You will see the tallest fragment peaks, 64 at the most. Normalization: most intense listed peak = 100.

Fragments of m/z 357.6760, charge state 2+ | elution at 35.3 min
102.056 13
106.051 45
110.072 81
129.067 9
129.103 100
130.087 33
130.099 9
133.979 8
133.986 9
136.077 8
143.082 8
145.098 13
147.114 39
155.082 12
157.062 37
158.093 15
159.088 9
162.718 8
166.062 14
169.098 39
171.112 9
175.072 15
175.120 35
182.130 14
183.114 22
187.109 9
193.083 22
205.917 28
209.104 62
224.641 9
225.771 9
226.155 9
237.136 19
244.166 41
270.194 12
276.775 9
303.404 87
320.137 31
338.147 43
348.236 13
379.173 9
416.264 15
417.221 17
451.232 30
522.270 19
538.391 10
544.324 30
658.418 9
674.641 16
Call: HAEIASS
ID confidence: strong
Modified residues: none
Error: +4.2 ppm
Explained intensity: 31%
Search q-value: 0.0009
Source protein: GEO11443p1 (UQCR-6.4, Q500Y7)
Position in protein: 11-17
Taxon: Drosophila melanogaster
Termini: one end was not made by the enzyme
Order not fixed by the main ion series: H1-A2
Explained peaks: 102.06 -> immonium E; 106.05 -> y(1); 110.07 -> immonium H; 175.07 -> y(2)-H2O; 193.08 -> y(2); 209.10 -> b(2); 320.14 -> b(3)-H2O; 338.15 -> b(3); 451.23 -> b(4); 522.27 -> b(5)

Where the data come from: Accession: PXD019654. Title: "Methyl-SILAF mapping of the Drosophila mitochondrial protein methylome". The origin of the sample is Drosophila melanogaster. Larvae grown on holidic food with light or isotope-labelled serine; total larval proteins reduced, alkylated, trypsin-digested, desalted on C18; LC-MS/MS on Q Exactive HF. Cleavage enzyme: trypsin. Fragmentation used: HCD.